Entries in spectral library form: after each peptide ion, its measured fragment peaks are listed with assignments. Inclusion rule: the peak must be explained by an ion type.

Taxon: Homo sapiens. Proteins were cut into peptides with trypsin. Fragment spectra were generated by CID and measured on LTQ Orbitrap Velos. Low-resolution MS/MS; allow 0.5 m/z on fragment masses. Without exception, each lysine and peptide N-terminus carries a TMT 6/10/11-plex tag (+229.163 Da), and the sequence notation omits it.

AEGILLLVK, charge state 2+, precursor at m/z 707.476
Masse 1114.77, Int. 11 y8 13C
Masse 1113.79, Int. 19 y8
Masse 1039.72, Int. 19 b8 13C
Masse 1038.76, Int. 34 b8
Masse 985.73, Int. 22 y7 13C
Masse 984.76, Int. 38 y7
Masse 940.62, Int. 28 b7 13C
Masse 939.67, Int. 66 b7
Masse 927.81, Int. 9 y6
Masse 827.57, Int. 39 b6 13C
Masse 826.61, Int. 81 b6
Masse 815.65, Int. 27 y5 13C
Masse 814.69, Int. 78 y5
Masse 714.51, Int. 20 b5 13C
Masse 713.52, Int. 64 b5
Masse 601.36, Int. 20 b4 13C
Masse 600.40, Int. 88 b4
Masse 589.46, Int. 18 y3 13C
Masse 588.49, Int. 76 y3
Masse 571.42, Int. 12 y3-NH3
Masse 488.38, Int. 8 b3 13C
Masse 487.34, Int. 64 b3
Masse 476.41, Int. 16 y2 13C
Masse 475.39, Int. 83 y2
Masse 431.28, Int. 7 b2 13C
Masse 430.30, Int. 43 b2
Masse 402.40, Int. 14 a2
Masse 377.41, Int. 11 y1 13C
Masse 376.34, Int. 100 y1
Masse 301.27, Int. 20 b1
Masse 273.35, Int. 8 a1
Assignment confidence: almost certain, 99%